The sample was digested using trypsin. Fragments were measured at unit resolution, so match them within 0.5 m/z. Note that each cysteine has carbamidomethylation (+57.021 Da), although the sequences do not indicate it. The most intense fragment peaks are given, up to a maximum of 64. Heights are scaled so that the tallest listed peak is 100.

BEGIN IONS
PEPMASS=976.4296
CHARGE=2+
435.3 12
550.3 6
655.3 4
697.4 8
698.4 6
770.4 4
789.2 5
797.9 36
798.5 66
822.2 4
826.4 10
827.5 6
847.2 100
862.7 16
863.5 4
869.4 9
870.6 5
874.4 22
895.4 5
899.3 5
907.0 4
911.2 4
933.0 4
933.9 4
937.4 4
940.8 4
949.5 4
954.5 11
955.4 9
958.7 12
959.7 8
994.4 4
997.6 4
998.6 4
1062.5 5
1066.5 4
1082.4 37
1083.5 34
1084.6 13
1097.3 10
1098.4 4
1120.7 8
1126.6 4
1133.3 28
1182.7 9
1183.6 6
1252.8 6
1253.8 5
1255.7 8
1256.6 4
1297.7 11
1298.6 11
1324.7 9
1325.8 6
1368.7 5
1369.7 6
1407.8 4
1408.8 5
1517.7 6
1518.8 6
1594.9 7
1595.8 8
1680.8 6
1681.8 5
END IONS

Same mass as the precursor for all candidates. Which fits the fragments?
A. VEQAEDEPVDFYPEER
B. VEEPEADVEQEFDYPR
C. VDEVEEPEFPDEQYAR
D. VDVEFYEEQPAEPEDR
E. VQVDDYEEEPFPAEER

B
Matches (b and y ions) = 6 for A, 20 for B, 2 for C, 1 for D and 2 for E.

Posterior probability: 0.99
Fragment matches:
m/z 435.3: y3
m/z 550.3: y4
m/z 655.3: b6
m/z 697.4: y5
m/z 770.4: b7
m/z 797.9: y13++
m/z 826.4: y6
m/z 827.5: y6 isotope
m/z 862.7: y14++
m/z 869.4: b8
m/z 870.6: b8 isotope
m/z 954.5: y7
m/z 998.6: b9
m/z 1066.5: y8-NH3
m/z 1126.6: b10
m/z 1182.7: y9
m/z 1183.6: y9 isotope
m/z 1255.7: b11
m/z 1256.6: b11 isotope
m/z 1297.7: y10
m/z 1368.7: y11
m/z 1517.7: b13
m/z 1518.8: b13 isotope
m/z 1594.9: y13
m/z 1595.8: y13 isotope
m/z 1680.8: b14
m/z 1681.8: b14 isotope